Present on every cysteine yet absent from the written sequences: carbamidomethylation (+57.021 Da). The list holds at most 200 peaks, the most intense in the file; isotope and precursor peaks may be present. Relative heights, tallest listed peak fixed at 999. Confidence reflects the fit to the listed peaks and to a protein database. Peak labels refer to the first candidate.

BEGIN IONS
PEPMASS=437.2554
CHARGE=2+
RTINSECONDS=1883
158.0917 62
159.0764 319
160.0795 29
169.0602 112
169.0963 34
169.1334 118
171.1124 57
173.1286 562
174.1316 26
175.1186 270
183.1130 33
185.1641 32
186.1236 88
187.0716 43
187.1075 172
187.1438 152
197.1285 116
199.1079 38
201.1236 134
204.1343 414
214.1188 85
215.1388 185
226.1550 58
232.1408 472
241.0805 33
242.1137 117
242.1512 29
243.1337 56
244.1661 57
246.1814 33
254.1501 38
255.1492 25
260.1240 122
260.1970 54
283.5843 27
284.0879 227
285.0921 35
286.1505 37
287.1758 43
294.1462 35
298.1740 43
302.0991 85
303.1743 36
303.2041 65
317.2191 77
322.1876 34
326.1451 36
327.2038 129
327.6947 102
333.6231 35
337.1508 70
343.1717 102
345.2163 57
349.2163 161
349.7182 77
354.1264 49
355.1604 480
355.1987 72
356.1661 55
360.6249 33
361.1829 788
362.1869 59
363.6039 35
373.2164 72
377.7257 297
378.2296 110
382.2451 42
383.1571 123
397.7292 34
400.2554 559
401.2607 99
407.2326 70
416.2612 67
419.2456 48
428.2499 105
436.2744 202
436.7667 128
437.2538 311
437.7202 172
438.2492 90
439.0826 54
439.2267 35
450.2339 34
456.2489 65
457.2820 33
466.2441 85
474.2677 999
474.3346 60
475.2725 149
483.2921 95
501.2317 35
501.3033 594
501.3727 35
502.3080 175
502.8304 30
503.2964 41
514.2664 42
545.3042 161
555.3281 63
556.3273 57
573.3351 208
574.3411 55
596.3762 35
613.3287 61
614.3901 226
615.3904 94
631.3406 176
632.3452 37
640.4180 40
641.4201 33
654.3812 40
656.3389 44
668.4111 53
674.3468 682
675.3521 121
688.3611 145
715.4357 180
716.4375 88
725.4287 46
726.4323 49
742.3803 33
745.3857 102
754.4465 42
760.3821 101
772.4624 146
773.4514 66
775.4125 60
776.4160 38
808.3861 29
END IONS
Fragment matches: 204.1343 = y2 +GK | 303.2041 = y3 +V | 400.2554 = y4 +P | 501.3033 = y5 +T | 614.3901 = y6 +I | 715.4357 = y7 +T | 772.4624 = y8 +G | 159.0764 = b2 +TG | 260.1240 = b3 +T | 186.1236 = y2-H2O | 187.1075 = y2-NH3 | 382.2451 = y4-H2O | 483.2921 = y5-H2O | 242.1512 = y5-H2O 2+ | 596.3762 = y6-H2O | 349.2163 = y7-H2O 2+ | 754.4465 = y8-H2O | 377.7257 = y8-H2O 2+ | 242.1137 = b3-H2O | 355.1987 = b4-H2O | 456.2489 = b5-H2O | 428.2499 = precursor-H2O 2+ | 437.2538 = precursor 2+ | 254.1501 = internal PVG | 298.1740 = internal TPV | 160.0795 = b2 isotope | 349.7182 = y7-H2O 2+ isotope | 378.2296 = y8-H2O 2+ isotope | 401.2607 = y4 isotope | 502.3080 = y5 isotope | 615.3904 = y6 isotope | 716.4375 = y7 isotope
Proposed sequence: TGTITPVGK - 99%
Mods: none
Theoretical neutral mass: 872.4967 Da
Error: -0.6 ppm
Backbone bonds with an ion: 7 of 8
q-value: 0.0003
Protein match: DNA ligase (ligA, O66880)
Taxon: Aquifex aeolicus
Order taken from the database: G8-K9
Apparently also in the isolation window: EGDVIEGR (2+), giving 175.1186 = y1 | 187.0716 = b2 | 232.1408 = y2 | 302.0991 = b3 | 361.1829 = y3 | 474.2677 = y4 | 573.3351 = y5 | 688.3611 = y6 | 745.3857 = y7

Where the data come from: This one is from Aquifex aeolicus. Recorded for this sample: strain: VF5; material: cells; medium: SME mineral medium with thiosulfate under H2/CO2; time: late exponential phase; extract: total protein extract (5% SDS), S-Trap digestion. Enzymatic digestion was performed using trypsin. These are HCD spectra acquired on Q Exactive.